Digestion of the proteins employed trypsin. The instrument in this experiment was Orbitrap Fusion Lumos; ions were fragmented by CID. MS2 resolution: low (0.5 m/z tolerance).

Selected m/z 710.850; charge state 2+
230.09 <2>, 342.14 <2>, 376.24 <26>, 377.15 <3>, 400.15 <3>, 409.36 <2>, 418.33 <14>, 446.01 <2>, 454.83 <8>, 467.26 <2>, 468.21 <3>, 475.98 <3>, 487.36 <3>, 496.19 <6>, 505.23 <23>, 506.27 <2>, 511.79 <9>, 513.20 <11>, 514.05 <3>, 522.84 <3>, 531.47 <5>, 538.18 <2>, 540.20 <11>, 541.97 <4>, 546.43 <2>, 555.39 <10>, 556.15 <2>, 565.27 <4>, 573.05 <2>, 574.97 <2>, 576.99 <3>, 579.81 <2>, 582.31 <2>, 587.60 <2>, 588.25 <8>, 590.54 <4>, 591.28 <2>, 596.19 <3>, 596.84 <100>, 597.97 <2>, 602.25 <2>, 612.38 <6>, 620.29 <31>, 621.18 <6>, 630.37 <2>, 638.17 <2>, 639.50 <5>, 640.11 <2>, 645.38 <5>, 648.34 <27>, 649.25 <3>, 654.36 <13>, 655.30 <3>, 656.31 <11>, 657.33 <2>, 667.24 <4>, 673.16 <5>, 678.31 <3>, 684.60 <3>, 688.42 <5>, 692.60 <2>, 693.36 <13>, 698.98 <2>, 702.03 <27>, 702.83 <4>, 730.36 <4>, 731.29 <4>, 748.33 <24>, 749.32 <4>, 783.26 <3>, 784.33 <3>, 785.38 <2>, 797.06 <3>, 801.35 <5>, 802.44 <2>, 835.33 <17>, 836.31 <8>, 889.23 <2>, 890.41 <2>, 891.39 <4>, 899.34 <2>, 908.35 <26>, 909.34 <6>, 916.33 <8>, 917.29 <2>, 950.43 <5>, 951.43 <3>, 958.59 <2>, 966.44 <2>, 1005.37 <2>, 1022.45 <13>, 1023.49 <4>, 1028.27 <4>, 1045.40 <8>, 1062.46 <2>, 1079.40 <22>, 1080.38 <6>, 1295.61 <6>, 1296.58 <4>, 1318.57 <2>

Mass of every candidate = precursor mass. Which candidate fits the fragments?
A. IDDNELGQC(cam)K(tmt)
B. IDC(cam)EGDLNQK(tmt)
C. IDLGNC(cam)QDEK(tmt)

C, peptide IDLGNC(cam)QDEK(tmt). The b and y ions that match come to 5 for A, 7 for B and 18 for C.

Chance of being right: 0.99
Marked peaks: 342.14 [b3], 376.24 [y1], 377.15 [y1 13C], 496.19 [b5-17], 505.23 [y2], 506.27 [y2 13C], 511.79 [y6^2+], 513.20 [b5], 514.05 [b5 13C], 540.20 [y7^2+], 596.84 [y8^2+], 620.29 [y3], 621.18 [y3 13C], 654.36 [y9^2+], 656.31 [b6-17], 657.33 [b6-17 13C], 673.16 [b6], 702.03 [prec-18^2+], 730.36 [y4-18], 731.29 [y4-17], 748.33 [y4], 749.32 [y4 13C], 783.26 [b7-18], 801.35 [b7], 802.44 [b7 13C], 891.39 [y5-17], 908.35 [y5], 909.34 [y5 13C], 916.33 [b8], 917.29 [b8 13C], 1022.45 [y6], 1023.49 [y6 13C], 1028.27 [b9-17], 1045.40 [b9], 1079.40 [y7], 1080.38 [y7 13C]